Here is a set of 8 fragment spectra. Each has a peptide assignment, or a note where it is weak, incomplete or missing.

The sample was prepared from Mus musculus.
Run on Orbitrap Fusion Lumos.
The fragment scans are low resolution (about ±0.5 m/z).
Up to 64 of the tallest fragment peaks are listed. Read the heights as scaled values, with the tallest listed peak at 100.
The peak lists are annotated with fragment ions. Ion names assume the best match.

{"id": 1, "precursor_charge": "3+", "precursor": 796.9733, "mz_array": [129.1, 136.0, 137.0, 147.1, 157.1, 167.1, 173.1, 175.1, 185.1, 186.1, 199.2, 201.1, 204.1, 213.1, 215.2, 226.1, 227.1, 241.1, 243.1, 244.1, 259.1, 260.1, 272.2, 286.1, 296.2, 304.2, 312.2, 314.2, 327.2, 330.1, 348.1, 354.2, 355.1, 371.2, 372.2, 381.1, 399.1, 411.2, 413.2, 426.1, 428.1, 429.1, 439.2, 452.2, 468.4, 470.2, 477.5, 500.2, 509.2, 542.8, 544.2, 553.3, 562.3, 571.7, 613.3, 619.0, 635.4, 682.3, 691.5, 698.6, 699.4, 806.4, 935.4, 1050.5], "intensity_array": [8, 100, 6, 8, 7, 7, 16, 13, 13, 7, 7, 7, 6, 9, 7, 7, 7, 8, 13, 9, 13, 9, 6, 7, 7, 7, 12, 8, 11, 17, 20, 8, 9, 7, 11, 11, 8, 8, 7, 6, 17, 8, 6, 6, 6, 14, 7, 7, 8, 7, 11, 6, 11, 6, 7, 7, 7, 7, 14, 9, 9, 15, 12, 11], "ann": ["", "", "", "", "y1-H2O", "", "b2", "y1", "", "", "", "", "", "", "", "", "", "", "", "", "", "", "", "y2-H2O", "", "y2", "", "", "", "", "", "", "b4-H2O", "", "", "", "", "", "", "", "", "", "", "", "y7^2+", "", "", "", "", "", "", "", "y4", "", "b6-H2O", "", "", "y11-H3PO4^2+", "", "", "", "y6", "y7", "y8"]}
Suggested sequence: GDSIEEILADS[+79.9663]EDEDEEEER
Confidence: 95%
Alternatives: none found
PTMs: phosphorylation on S11
Error: -1.4 ppm
Taxon: Mus musculus
Observed mass: 2387.898 Da

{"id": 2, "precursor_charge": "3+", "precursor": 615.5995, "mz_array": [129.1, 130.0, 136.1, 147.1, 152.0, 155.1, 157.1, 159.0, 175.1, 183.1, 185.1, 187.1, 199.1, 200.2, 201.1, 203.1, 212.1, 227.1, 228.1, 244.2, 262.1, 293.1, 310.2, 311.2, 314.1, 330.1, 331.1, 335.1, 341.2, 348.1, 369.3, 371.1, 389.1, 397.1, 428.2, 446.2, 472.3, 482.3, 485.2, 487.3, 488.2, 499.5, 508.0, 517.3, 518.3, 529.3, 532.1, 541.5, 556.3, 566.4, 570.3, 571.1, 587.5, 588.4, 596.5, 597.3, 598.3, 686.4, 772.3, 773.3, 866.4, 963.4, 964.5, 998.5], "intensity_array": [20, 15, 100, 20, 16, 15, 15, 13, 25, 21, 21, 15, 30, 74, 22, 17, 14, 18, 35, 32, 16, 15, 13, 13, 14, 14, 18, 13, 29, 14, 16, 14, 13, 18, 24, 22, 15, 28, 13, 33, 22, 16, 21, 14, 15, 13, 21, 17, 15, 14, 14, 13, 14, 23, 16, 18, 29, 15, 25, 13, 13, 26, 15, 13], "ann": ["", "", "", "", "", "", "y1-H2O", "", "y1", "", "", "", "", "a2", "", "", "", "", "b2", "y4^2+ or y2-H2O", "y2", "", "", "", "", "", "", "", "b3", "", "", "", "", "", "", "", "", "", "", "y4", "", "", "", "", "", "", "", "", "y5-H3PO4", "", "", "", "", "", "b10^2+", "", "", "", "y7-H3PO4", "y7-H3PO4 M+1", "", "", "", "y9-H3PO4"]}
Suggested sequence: NILVQT[+79.9663]PESES[+79.9663]PQSR
Confidence: 90%
Alternatives: NILVQT[+79.9663]PES[+79.9663]ESPQSR (5%)
The doubt is over which residue is modified.
PTMs: phosphorylation on T6 and phosphorylation on S11
Error: +0.7 ppm
Taxon: Mus musculus
Observed mass: 1843.777 Da

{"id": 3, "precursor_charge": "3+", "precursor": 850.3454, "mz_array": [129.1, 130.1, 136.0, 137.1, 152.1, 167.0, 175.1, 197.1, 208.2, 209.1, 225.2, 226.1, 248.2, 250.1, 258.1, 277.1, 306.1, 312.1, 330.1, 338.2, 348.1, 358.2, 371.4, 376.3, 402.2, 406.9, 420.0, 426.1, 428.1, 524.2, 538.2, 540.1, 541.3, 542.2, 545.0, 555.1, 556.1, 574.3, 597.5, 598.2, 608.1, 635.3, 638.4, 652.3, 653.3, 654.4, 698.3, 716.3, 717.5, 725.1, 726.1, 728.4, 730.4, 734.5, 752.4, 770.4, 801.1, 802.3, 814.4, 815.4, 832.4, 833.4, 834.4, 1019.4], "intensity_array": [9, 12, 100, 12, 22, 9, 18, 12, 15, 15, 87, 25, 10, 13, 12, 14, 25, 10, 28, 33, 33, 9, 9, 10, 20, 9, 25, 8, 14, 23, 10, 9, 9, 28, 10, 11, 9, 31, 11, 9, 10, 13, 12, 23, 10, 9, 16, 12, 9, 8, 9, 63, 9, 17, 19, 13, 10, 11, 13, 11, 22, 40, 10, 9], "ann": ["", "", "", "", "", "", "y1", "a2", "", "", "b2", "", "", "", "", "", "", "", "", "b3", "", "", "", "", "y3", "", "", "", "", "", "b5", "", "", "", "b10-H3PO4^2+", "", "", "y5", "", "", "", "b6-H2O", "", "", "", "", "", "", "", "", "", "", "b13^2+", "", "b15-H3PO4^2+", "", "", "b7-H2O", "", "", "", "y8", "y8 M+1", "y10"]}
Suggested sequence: SHLAEDS[+79.9663]QTHSADAADGSDGDLNR
Confidence: 65%
Alternatives: SHLAEDSQT[+79.9663]HSADAADGSDGDLNR (15%); SHLAEDSQTHS[+79.9663]ADAADGSDGDLNR (15%)
The doubt is over which residue is modified.
Taxon: Mus musculus
Observed mass: 2548.014 Da

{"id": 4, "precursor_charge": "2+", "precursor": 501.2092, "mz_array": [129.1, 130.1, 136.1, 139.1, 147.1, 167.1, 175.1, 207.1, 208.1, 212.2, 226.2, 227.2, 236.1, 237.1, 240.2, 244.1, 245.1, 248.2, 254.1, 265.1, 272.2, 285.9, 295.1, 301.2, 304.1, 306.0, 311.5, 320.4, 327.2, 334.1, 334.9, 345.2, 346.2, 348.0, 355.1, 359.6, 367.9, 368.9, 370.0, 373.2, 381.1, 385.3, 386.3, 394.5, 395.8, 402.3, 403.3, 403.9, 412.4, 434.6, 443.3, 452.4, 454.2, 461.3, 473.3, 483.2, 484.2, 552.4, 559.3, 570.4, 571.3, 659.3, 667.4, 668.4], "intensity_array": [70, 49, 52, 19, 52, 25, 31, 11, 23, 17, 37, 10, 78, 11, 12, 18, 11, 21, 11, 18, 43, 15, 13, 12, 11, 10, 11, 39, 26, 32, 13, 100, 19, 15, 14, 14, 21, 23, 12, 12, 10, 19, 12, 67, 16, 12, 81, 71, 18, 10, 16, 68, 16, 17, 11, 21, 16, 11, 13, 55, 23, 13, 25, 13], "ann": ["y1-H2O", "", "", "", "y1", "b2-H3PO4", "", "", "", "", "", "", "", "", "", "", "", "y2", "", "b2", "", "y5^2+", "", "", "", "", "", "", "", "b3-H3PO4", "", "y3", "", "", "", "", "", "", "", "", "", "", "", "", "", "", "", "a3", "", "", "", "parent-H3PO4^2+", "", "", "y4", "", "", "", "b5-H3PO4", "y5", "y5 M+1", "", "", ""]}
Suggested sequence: S[+79.9663]PS[+79.9663]PKPTK
Confidence: 99%
Alternatives: none found
PTMs: phosphorylation on S1 and phosphorylation on S3
Error: +0.7 ppm
Taxon: Mus musculus
Observed mass: 1000.404 Da

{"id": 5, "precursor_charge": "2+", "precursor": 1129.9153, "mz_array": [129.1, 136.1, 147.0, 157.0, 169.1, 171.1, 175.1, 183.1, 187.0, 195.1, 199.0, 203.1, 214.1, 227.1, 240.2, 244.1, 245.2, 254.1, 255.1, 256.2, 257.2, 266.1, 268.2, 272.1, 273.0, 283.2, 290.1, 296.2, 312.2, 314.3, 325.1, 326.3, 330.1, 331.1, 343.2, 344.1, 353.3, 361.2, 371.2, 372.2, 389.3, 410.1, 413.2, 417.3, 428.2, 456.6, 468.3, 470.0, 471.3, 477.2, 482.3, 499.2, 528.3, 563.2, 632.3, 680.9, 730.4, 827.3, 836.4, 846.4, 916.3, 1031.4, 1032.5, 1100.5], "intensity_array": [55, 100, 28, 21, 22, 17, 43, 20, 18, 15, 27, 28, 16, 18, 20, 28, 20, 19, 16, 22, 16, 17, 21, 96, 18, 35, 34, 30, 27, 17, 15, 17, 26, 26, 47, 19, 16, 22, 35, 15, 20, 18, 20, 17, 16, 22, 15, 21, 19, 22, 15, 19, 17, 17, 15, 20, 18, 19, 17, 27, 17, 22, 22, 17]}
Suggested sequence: no peptide assigned
Observed mass: 2257.816 Da

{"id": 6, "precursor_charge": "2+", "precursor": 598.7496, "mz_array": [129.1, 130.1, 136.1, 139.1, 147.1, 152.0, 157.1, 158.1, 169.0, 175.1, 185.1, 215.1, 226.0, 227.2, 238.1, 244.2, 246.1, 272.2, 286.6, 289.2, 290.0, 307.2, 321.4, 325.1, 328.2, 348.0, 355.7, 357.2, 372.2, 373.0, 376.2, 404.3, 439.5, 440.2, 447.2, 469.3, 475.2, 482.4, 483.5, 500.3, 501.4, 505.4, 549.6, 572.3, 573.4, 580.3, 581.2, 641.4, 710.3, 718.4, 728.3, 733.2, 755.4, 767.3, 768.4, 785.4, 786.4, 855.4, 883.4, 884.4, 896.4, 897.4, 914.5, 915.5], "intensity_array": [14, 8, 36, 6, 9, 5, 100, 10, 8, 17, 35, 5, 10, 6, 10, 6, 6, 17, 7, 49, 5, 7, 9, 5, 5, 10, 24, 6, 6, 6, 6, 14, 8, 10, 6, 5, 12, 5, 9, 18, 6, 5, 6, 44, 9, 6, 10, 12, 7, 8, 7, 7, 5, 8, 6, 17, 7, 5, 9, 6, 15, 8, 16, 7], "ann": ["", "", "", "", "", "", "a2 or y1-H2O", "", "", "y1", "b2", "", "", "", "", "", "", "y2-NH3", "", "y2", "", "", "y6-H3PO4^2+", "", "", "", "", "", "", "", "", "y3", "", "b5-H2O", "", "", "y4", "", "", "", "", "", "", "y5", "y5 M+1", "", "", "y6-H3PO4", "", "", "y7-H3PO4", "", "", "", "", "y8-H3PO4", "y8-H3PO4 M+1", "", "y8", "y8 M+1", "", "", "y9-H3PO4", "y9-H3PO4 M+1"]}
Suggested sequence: AIEGSS[+79.9663]PADNR
Confidence: 85%
Alternatives: AIEGS[+79.9663]SPADNR (10%)
The doubt is over which residue is modified.
PTMs: phosphorylation on S6
Error: -2.0 ppm
Taxon: Mus musculus
Observed mass: 1195.485 Da

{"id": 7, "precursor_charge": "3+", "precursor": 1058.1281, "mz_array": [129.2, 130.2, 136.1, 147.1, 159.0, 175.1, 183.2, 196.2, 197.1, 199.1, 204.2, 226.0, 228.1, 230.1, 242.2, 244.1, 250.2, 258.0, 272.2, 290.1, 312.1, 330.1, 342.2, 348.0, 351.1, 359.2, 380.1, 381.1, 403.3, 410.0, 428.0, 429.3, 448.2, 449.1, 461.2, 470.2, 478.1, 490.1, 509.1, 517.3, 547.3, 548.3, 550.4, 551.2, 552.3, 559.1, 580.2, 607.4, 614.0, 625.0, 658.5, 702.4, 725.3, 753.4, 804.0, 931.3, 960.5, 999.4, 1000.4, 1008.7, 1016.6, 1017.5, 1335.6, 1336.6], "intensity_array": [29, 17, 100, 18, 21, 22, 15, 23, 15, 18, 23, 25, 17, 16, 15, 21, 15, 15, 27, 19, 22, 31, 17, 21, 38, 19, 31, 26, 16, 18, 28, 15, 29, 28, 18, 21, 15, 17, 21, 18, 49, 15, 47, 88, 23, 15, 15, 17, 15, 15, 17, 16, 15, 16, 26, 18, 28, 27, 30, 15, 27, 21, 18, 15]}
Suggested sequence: unidentified
Observed mass: 3171.362 Da

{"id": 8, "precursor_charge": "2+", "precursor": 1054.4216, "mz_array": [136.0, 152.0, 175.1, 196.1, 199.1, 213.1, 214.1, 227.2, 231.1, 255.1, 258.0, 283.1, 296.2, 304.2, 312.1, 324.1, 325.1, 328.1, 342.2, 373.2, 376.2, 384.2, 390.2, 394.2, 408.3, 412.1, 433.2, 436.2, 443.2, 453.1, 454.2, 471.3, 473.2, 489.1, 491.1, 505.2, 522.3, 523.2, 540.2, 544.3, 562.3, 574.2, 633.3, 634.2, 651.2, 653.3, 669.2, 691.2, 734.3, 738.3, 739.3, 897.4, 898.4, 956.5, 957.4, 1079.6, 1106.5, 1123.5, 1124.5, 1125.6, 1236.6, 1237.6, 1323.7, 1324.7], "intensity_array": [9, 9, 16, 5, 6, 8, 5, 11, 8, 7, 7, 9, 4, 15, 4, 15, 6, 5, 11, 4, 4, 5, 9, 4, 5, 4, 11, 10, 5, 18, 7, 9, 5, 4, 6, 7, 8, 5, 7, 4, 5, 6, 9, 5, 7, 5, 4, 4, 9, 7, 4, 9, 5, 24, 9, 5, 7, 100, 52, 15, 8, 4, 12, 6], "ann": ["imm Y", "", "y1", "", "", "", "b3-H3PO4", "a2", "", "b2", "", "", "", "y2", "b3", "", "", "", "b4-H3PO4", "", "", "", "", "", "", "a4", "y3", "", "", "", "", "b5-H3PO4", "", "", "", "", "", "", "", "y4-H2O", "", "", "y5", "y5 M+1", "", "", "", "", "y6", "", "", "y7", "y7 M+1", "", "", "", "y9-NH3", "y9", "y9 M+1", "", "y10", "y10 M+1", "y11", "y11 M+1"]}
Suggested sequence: S[+79.9663]SGQESESIPEYTAEEER
Confidence: 35%
Alternatives: SSGQES[+79.9663]ESIPEYTAEEER (30%); SS[+79.9663]GQESESIPEYTAEEER (30%)
The doubt is over which residue is modified.
Taxon: Mus musculus
Observed mass: 2106.829 Da